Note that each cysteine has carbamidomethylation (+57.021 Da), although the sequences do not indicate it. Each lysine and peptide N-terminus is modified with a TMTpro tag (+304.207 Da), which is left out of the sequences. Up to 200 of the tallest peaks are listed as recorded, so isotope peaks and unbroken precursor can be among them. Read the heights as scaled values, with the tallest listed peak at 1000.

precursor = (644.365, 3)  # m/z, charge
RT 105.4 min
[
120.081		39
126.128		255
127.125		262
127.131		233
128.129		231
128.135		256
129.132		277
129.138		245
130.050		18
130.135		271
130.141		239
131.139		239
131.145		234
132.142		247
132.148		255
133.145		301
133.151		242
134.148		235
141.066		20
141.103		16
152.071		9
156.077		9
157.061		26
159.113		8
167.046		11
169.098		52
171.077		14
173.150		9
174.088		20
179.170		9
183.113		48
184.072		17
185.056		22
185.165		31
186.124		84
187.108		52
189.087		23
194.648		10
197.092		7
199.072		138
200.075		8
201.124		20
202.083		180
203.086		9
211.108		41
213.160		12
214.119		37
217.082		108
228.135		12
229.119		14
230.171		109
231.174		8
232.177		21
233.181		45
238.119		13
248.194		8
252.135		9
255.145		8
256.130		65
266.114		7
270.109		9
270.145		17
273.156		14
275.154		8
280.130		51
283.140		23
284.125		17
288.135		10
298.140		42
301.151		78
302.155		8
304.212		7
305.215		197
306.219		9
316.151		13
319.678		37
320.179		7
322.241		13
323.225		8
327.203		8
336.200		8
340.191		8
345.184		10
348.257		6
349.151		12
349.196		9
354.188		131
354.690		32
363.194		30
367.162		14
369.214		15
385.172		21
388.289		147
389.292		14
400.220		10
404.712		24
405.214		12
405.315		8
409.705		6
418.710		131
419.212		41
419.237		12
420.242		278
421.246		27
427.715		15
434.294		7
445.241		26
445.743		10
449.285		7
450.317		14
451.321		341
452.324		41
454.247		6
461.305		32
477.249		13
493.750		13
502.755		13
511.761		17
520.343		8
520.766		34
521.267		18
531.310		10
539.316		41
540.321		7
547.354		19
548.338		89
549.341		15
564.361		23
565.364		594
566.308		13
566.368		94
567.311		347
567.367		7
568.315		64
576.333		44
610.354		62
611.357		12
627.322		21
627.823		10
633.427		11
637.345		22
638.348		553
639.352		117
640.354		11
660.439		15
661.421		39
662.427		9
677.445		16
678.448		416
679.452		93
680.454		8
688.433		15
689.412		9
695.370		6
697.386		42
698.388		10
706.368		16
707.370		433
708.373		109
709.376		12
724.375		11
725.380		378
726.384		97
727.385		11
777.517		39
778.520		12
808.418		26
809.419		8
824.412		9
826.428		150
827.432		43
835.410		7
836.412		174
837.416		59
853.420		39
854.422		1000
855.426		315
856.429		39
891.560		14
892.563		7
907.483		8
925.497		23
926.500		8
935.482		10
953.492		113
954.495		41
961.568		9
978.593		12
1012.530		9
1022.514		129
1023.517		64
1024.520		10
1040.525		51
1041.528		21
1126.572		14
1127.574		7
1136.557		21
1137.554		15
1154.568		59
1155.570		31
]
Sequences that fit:
* DFASEVSNVLNK	99%
Formula: C73[13C]14H141N17[15N]4O27
Theoretical neutral mass: 1930.0657 Da
Explained intensity: 86%
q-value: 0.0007
Protein's organism: Rattus norvegicus
Order not fixed by the main ion series: none
Annotated peaks: 451.321 -> y1 +K; 565.364 -> y2 +N; 678.448 -> y3 +L; 777.517 -> y4 +V; 891.560 -> y5 +N; 978.593 -> y6 +S; 420.242 -> b1 +D; 567.311 -> b2 +F; 638.348 -> b3 +A; 725.380 -> b4 +S; 854.422 -> b5 +E; 953.492 -> b6 +V; 1040.525 -> b7 +S; 1154.568 -> b8 +N; 434.294 -> y1-NH3; 547.354 -> y2-H2O; 548.338 -> y2-NH3; 660.439 -> y3-H2O; 661.421 -> y3-NH3; 961.568 -> y6-NH3; 707.370 -> b4-H2O; 836.412 -> b5-H2O; 935.482 -> b6-H2O; 1022.514 -> b7-H2O; 1136.557 -> b8-H2O; 539.316 -> a2; 610.354 -> a3; 697.386 -> a4; 826.428 -> a5; 925.497 -> a6; 1012.530 -> a7; 1126.572 -> a8; 159.113 -> internal VS-CO; 169.098 -> internal VS-H2O; 174.088 -> internal SN-CO; 184.072 -> internal SN-H2O; 185.165 -> internal VL-CO; 186.124 -> internal NV-CO; 187.108 -> internal VS; 189.087 -> internal SE-CO; 199.072 -> internal SE-H2O; 201.124 -> internal EV-CO; 202.083 -> internal SN; 211.108 -> internal EV-H2O; 213.160 -> internal VL; 214.119 -> internal NV; 217.082 -> internal SE; 228.135 -> internal LN; 229.119 -> internal EV; 283.140 -> internal VSN-H2O; 298.140 -> internal SEV-H2O; 301.151 -> internal VSN; 316.151 -> internal SEV; 327.203 -> internal NVL; 400.220 -> internal VSNV; 120.081 -> F immonium; 305.215 -> cleaved tag; 126.128 -> tag reporter; 127.125 -> tag reporter; 127.131 -> tag reporter; 128.129 -> tag reporter; 128.135 -> tag reporter; 129.132 -> tag reporter; 129.138 -> tag reporter; 130.135 -> tag reporter; 130.141 -> tag reporter; 131.139 -> tag reporter; 131.145 -> tag reporter; 132.142 -> tag reporter; 132.148 -> tag reporter; 133.145 -> tag reporter; 133.151 -> tag reporter; 134.148 -> tag reporter; 200.075 -> internal SE-H2O M+1; 203.086 -> internal SN M+1; 302.155 -> internal VSN M+1; 306.219 -> cleaved tag M+1; 421.246 -> b1 M+1; 452.324 -> y1 M+1; 540.321 -> a2 M+1; 549.341 -> y2-NH3 M+1; 566.368 -> y2 M+1; 567.367 -> y2 M+2; 568.315 -> b2 M+1; 611.357 -> a3 M+1; 639.352 -> b3 M+1; 640.354 -> b3 M+2; 662.427 -> y3-NH3 M+1; 679.452 -> y3 M+1; 680.454 -> y3 M+2; 698.388 -> a4 M+1; 708.373 -> b4-H2O M+1; 709.376 -> b4-H2O M+2; 726.384 -> b4 M+1; 727.385 -> b4 M+2; 778.520 -> y4 M+1; 827.432 -> a5 M+1; 837.416 -> b5-H2O M+1; 855.426 -> b5 M+1; 856.429 -> b5 M+2; 892.563 -> y5 M+1; 926.500 -> a6 M+1; 954.495 -> b6 M+1; 1023.517 -> b7-H2O M+1; 1024.520 -> b7-H2O M+2; 1041.528 -> b7 M+1; 1127.574 -> a8 M+1; 1137.554 -> b8-H2O M+1; 1155.570 -> b8 M+1

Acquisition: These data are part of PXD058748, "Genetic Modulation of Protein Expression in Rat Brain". The sample derives from Rattus norvegicus. The sample: material: whole brain. Digestion enzyme: trypsin. Data were collected with HCD fragmentation on Orbitrap Fusion.